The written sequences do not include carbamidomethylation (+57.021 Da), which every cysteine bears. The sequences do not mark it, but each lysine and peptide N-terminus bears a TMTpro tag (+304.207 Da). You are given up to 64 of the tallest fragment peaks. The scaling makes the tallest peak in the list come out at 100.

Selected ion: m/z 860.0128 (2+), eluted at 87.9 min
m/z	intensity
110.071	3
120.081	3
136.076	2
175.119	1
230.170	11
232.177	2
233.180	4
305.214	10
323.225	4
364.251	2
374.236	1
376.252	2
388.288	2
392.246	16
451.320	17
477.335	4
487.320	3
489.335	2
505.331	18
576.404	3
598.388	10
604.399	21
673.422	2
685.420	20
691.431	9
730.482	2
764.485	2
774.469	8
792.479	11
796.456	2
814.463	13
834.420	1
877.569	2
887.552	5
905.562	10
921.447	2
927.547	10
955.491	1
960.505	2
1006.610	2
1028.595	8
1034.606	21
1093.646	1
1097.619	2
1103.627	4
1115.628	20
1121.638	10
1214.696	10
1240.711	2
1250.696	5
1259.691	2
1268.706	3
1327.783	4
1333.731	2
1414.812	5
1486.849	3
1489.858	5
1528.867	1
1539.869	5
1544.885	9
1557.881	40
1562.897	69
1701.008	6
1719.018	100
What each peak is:
451.320: y1+ +K
598.388: y2+ +F
685.420: y3+ +S
814.463: y4+ +E
927.547: y5+ +L
1028.595: y6+ +T
1115.628: y7+ +S
1214.696: y8+ +V
1327.783: y9+ +I
392.246: b1+ +S
505.331: b2+ +I
604.399: b3+ +V
691.431: b4+ +S
792.479: b5+ +T
905.562: b6+ +L
1034.606: b7+ +E
1121.638: b8+ +S
1268.706: b9+ +F
796.456: y4-H2O+
1097.619: y7-H2O+
487.320: b2-H2O+
673.422: b4-H2O+
774.469: b5-H2O+
887.552: b6-H2O+
1103.627: b8-H2O+
1250.696: b9-H2O+
364.251: a1+
477.335: a2+
576.404: a3+
764.485: a5+
877.569: a6+
1006.610: a7+
1093.646: a8+
1240.711: a9+
1719.018: precursor+
120.081: immonium F
305.214: intact tag
Top candidate: SIVSTLESFK
Assignment confidence: secure
Modifications: only the fixed ones; Molecular formula: C66[13C]14H133N13[15N]4O23; Theoretical neutral mass: 1718.0111 Da; Mass error: -0.0 ppm; Bond coverage: 9 of 9; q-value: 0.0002; Organism: Rattus norvegicus; Order taken from the database: none

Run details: Sample: Rattus norvegicus. The sample: material: hippocampus; time: young adult (8 weeks old at start); tmt mix: ethanol gavage and water gavage rats; fraction: 13. Digestion protease: trypsin. Mass spectrometer used: Q Exactive HF.